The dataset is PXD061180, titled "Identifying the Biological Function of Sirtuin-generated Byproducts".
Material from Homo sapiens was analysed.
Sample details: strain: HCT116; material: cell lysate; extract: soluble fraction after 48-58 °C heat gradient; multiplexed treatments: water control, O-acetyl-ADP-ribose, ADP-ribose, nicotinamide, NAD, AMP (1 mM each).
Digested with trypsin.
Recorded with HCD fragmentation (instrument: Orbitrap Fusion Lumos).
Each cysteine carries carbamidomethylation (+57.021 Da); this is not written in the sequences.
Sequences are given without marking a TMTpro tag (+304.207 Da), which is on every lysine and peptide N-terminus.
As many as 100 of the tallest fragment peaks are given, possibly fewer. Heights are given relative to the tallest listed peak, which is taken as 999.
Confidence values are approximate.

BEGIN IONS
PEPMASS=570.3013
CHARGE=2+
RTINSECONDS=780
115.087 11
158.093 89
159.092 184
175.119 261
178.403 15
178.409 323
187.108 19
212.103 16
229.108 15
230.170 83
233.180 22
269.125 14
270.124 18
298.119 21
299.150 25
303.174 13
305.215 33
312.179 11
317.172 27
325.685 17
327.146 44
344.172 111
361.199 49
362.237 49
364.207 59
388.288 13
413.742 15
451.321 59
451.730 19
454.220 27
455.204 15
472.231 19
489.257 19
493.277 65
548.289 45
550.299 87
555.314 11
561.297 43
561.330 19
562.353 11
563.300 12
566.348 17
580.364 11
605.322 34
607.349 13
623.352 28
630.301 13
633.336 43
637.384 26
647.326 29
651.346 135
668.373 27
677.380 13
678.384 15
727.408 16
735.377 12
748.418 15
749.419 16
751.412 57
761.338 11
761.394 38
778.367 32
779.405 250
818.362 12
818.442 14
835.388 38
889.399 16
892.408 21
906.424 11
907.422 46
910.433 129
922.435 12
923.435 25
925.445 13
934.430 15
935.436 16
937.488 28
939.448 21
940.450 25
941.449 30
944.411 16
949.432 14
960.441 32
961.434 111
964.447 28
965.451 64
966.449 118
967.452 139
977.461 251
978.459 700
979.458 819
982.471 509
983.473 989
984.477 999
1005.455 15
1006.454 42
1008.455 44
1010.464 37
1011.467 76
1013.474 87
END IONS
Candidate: GMGTQWR
Estimated probability: 0.99
PTMs: only the fixed ones
Chemical formula: C43[13C]7H79N13[15N]2O13S
Matched intensity: 20%
Species: Homo sapiens
Neutral mass: 1138.588 Da
Assigned peaks:
y1-NH3	158.093
imm(W)	159.092
y1	175.119
whole tag	305.215
y2-NH3	344.172
y2	361.199
b1	362.237
y3-NH3	472.231
y3	489.257
b2	493.277
b3	550.299
precursor-H2O^2	561.297
a4	623.352
y5-NH3	630.301
b4-H2O	633.336
y5	647.326
b4	651.346
a5	751.412
y6-NH3	761.338
b5-H2O	761.394
y6	778.367
b5	779.405